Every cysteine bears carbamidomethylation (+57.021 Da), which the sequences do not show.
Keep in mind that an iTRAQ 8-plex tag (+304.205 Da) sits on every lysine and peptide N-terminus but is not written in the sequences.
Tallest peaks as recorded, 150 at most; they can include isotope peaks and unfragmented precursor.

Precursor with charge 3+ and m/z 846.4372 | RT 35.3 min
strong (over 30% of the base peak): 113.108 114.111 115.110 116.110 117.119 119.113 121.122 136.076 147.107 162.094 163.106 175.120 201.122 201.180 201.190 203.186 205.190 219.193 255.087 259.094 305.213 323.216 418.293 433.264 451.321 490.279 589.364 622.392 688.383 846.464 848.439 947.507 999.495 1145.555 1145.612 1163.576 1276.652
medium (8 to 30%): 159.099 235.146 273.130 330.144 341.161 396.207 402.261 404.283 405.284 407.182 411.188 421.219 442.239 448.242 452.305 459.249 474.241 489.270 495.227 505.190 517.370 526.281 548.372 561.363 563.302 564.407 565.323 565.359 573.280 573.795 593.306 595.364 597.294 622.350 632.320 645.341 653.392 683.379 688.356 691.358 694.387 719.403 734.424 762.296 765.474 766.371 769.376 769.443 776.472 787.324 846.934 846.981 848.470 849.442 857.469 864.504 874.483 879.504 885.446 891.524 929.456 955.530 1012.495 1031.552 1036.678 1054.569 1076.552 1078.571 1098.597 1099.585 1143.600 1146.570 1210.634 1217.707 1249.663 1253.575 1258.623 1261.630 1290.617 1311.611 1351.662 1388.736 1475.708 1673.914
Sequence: QGVGSDVESIYVDDFGNK (99%)
Formula: C97[13C]14H173N27[15N]2O38
Calculated monoisotopic mass: 2536.2907 Da
Precursor error: -0.4 ppm
Intensity explained: 38%
Bond coverage: 12 of 17
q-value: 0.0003
Measured neutral mass: 2536.290 Da
Peak annotations: tag reporter 115.110, y1 451.321, b6 848.439, y6 999.495, tag reporter 114.111, b7 947.507, b1 433.264, tag reporter 116.110, tag reporter 121.122, tag reporter 113.108, b9 1163.576, b9-H2O 1145.555, immonium Y 136.076, tag ion 305.213, tag reporter 119.113, tag reporter 117.119, b3 589.364, y3 622.392, b10 1276.652, y8 1261.630, b8 1076.552, b6 iso1 849.442, a3 561.363, y4 769.443, y2 565.359

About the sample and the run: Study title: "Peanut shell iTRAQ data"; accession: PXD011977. Organism of origin: Arachis hypogaea. Digestion of the proteins employed trypsin. These spectra were measured on TripleTOF 5600.